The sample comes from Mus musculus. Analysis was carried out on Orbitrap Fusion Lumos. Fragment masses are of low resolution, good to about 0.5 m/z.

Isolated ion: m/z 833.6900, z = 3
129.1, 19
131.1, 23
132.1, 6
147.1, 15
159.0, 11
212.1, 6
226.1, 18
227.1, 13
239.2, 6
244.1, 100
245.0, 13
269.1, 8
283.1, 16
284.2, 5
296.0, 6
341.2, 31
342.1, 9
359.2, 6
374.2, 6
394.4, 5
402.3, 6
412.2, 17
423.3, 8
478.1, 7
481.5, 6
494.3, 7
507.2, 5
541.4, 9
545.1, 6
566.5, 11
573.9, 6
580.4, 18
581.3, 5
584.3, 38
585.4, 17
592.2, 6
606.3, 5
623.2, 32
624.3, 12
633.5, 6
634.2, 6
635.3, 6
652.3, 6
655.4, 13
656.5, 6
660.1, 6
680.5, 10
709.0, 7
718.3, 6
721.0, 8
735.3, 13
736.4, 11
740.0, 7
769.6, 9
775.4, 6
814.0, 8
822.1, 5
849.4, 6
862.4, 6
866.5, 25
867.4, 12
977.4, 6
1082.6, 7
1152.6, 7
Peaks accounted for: 147.1 is y1 +K; 244.1 is y2 +P; 359.2 is y3 +D; 584.3 is y5 +PQ; 655.4 is y6 +A; 769.6 is y7 +N; 866.5 is y8 +P; 541.4 is y10(2+) +SQ; 1152.6 is y11 +A; 159.0 is b2 +SA; 402.3 is b4 +QD; 129.1 is y1-18; 226.1 is y2-18; 341.2 is y3-18; 849.4 is y8-17; 862.4 is y16-18(2+); 269.1 is b3-18; 131.1 is a2; 374.2 is a4; 585.4 is y5 M+1; 656.5 is y6 M+1; 867.4 is y8 M+1
Peptide candidates:
#1 SAQDGNNAS[+79.9663]PSHTASQPNAPQDPK - 35%
#2 SAQDGNNASPSHTAS[+79.9663]QPNAPQDPK - 30%
#3 SAQDGNNASPS[+79.9663]HTASQPNAPQDPK - 20%
#4 SAQDGNNASPSHT[+79.9663]ASQPNAPQDPK - 15%
Same sequence; the site is what is uncertain.
Protein match: E3 ubiquitin-protein ligase DZIP3 (Dzip3, Q7TPV2); Location: 1097-1120; Taxon: Mus musculus